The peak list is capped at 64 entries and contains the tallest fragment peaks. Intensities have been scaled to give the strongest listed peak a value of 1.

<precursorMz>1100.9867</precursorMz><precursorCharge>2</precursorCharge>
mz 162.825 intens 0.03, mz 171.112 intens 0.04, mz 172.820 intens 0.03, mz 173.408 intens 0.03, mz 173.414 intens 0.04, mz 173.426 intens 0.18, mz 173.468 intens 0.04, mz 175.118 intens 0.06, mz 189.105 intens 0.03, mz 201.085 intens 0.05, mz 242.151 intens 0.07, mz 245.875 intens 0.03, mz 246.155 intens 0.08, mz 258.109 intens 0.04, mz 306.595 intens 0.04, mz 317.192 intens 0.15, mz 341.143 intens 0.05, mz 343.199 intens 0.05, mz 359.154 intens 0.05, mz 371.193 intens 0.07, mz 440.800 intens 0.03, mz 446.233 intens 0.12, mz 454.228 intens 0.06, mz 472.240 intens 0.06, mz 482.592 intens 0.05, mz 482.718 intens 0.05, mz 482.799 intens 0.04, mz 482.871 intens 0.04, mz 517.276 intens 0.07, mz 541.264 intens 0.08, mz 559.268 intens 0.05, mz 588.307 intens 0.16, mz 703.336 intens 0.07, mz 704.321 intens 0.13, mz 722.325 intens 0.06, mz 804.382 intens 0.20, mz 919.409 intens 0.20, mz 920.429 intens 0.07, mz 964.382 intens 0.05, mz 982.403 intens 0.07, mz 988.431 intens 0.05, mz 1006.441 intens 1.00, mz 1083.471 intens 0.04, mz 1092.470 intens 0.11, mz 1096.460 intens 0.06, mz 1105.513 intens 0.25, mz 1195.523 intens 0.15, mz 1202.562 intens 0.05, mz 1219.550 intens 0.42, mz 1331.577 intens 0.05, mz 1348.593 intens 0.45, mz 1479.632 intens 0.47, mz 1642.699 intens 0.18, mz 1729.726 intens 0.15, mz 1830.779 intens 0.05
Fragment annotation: 175.12: y1, 246.16: y2, 317.19: y3, 446.23: y4, 517.28: y5, 588.31: y6, 703.34: y7, 804.38: y8, 919.41: y9, 1006.44: y10, 1105.51: y11, 1219.55: y12, 1348.59: y13, 1479.63: y14, 1642.70: y15, 1729.73: y16, 1830.78: y17, 171.11: b2, 242.15: b3, 371.19: b4, 472.24: b5, 559.27: b6, 722.33: b7, 982.40: b9, 1096.46: b10, 1195.52: b11, 988.43: y10-H2O, 1331.58: y13-NH3, 454.23: b5-H2O, 541.26: b6-H2O, 704.32: b7-H2O, 343.20: a4, 1092.47: prec-NH3²⁺, 201.09: internal-AE, 258.11: internal-GAE, 359.15: internal-GAET
Candidates, best first: {"LGAETSYMENVSDTDAAEAAR": "99%"}
Modifications: none
Chemical formula: C89H141N25O38S
Calculated mass: 2199.9590 Da
Share of listed intensity explained: 86%
Backbone bonds with an ion: 19 of 20
From protein: Basic membrane protein (CLOSTASPAR_02179, C0CYV2)
Protein's organism: [Clostridium] asparagiforme
Observed mass: 2199.959 Da
Order taken from the database: L1-G2

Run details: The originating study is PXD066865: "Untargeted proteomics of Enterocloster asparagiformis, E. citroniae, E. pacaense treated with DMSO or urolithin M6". Sample details: material: cell lysate; treatment: vehicle (DMSO); time: 4 h. The proteins were cleaved with trypsin. Data acquired on Orbitrap Fusion.